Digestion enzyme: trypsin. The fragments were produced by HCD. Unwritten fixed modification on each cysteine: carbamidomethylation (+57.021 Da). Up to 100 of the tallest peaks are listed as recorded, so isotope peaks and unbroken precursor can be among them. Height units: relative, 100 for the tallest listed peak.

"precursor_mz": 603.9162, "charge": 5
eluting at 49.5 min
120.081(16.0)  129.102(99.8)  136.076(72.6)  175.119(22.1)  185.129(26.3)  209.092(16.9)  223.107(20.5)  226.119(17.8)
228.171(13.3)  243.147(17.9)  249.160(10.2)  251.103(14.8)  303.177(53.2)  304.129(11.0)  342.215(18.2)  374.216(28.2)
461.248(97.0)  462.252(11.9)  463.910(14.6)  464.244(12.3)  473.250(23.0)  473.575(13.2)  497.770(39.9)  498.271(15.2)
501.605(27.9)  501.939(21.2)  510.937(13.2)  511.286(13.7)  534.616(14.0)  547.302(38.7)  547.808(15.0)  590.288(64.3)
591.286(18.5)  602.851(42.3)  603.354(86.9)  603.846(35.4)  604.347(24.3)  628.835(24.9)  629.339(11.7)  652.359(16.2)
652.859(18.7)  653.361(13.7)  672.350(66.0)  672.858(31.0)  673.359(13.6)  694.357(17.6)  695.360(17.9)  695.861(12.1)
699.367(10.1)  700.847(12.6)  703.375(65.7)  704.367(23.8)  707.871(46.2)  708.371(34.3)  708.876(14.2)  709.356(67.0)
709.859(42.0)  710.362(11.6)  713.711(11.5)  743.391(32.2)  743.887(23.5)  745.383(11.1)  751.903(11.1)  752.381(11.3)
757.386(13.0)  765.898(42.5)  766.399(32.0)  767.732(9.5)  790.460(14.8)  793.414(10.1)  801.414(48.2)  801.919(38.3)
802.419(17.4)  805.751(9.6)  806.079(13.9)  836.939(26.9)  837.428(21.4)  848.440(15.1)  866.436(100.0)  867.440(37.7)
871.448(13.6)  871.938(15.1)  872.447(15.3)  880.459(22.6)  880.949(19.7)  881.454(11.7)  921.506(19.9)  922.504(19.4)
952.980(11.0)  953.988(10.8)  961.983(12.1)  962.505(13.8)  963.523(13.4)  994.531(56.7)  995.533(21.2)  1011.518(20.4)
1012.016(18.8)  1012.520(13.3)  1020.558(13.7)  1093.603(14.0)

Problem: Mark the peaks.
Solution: 175.119 [y1], 303.177 [y3], 374.216 [y4], 461.248 [y5], 590.288 [y6], 703.375 [y7], 866.436 [y8], 994.531 [y9], 497.770 [y9²⁺], 1093.603 [y10], 547.302 [y10²⁺], 628.835 [y11²⁺], 672.350 [y12²⁺], 707.871 [y13²⁺], 743.391 [y14²⁺], 694.357 [y18³⁺], 767.732 [y20³⁺], 805.751 [y21³⁺], 848.440 [y22³⁺], 243.147 [b2], 342.215 [b3], 473.250 [b4], 709.356 [b11²⁺], 765.898 [b12²⁺], 510.937 [b12³⁺], 801.414 [b13²⁺], 534.616 [b13³⁺], 836.939 [b14²⁺], 880.459 [b15²⁺], 961.983 [b16²⁺], 1011.518 [b17²⁺], 699.367 [y13-NH3²⁺], 226.119 [b2-NH3], 700.847 [b11-NH3²⁺], 757.386 [b12-NH3²⁺], 871.448 [b15-H2O²⁺], 871.938 [b15-NH3²⁺], 952.980 [b16-H2O²⁺], 185.129 [IA internal], 223.107 [SY-CO internal], 228.171 [KV internal], 251.103 [SY internal], 136.076 [Imm-Y], 462.252 [y5 M+1], 498.271 [y9²⁺ M+1], 547.808 [y10²⁺ M+1], 629.339 [y11²⁺ M+1], 672.858 [y12²⁺ M+1], 673.359 [y12²⁺ M+2], 708.371 [y13²⁺ M+1], 708.876 [y13²⁺ M+2], 709.859 [b11²⁺ M+1], 710.362 [b11²⁺ M+2], 743.887 [y14²⁺ M+1], 766.399 [b12²⁺ M+1], 801.919 [b13²⁺ M+1], 802.419 [b13²⁺ M+2], 806.079 [y21³⁺ M+1], 867.440 [y8 M+1], 872.447 [b15-NH3²⁺ M+1], 995.533 [y9 M+1], 1012.016 [b17²⁺ M+1], 1012.520 [b17²⁺ M+2]

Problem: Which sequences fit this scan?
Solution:
- NKVMKNYGRYYIAASYVKYLESAGAR - 99%

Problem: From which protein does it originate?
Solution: Gamma-glutamyl hydrolase (GGH, Q92820), residues 45 to 70.

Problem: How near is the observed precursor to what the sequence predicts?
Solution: The calculated m/z comes out at 603.9160, for an error of +0.3 ppm.